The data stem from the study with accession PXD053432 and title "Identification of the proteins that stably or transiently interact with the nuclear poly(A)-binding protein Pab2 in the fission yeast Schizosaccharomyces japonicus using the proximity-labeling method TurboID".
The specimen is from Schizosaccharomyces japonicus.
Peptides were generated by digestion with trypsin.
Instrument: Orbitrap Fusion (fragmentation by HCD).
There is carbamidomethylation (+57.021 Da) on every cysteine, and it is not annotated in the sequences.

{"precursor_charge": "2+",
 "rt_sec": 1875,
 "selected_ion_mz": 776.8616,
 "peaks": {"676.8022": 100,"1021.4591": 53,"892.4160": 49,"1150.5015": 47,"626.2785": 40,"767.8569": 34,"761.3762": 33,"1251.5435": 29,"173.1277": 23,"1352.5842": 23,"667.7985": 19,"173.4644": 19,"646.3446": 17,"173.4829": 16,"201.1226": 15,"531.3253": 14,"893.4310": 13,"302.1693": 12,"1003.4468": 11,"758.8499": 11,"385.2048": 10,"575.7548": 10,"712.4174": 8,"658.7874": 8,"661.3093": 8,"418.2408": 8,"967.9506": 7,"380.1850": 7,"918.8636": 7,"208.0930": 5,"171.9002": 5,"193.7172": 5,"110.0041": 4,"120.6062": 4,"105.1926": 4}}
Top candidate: SLTTEEMDDLKDR (near certain, 99%)
Intensity explained: 81%
Bond coverage: 9 of 12
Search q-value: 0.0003
Protein match: Mismatch-binding protein cmb1 (SJAG_02557, B6K0K1)
Location: 93-105
Species: Schizosaccharomyces japonicus
Fragment assignments: 173.1277 a2; 201.1226 b2; 302.1693 b3; 385.2048 b4-H2O; 418.2408 y3; 531.3253 y4; 575.7548 y9^2+; 626.2785 y10^2+; 646.3446 y5; 667.7985 y11-H2O^2+; 676.8022 y11^2+; 761.3762 y6; 767.8569 precursor-H2O^2+; 892.4160 y7; 1003.4468 y8-H2O; 1021.4591 y8; 1150.5015 y9; 1251.5435 y10; 1352.5842 y11